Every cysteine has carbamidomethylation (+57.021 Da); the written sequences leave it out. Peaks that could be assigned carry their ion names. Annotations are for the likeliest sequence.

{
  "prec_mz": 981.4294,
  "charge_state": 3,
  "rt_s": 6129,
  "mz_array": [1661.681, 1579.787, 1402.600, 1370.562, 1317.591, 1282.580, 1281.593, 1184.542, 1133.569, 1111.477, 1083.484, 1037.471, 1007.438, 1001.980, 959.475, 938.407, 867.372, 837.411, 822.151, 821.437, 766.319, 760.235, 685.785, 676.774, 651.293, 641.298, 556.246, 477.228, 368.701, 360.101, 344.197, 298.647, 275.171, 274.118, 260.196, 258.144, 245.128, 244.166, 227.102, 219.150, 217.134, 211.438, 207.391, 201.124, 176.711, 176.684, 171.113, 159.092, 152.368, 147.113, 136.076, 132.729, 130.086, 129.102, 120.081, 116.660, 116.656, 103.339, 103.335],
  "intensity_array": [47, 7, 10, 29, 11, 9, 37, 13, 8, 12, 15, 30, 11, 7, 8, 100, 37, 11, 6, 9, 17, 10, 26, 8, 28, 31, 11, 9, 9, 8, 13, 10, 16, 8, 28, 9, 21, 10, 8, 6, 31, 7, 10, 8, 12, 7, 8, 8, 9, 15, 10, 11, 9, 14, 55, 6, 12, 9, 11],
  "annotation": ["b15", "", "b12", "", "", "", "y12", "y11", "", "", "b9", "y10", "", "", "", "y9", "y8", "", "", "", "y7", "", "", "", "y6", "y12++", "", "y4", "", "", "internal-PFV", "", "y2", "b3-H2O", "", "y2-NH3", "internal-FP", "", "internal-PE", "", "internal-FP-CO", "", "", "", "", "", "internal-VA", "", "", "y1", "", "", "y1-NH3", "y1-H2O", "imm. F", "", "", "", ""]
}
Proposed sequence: GSFPEFRFDFGDGSDPFVATDSSSDQK, strong, 90%
Formula: C130H180N32O47 | Theoretical neutral mass: 2941.2679 Da | Precursor mass error: -0.5 ppm | Intensity explained: 61% | Bonds covered: 12 of 26 | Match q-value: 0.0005 | From protein: Polycystic kidney disease protein 1-like 1 (PKD1L1, A0A2B4SPA5) | Residues: 280-306 | Precursor neutral mass: 2941.266 Da | Order not fixed by the main ion series: G1-D9, F10-D12, G13-D15, S24-D25

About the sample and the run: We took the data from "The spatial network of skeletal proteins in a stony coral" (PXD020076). Biological source: Stylophora pistillata. Experimental condition: material: skeleton (cleaned skeletal powder); treatment: BS3 cross-linking; extract: EDTA-soluble skeletal organic matrix. The protease here was trypsin. Run on Q Exactive HF.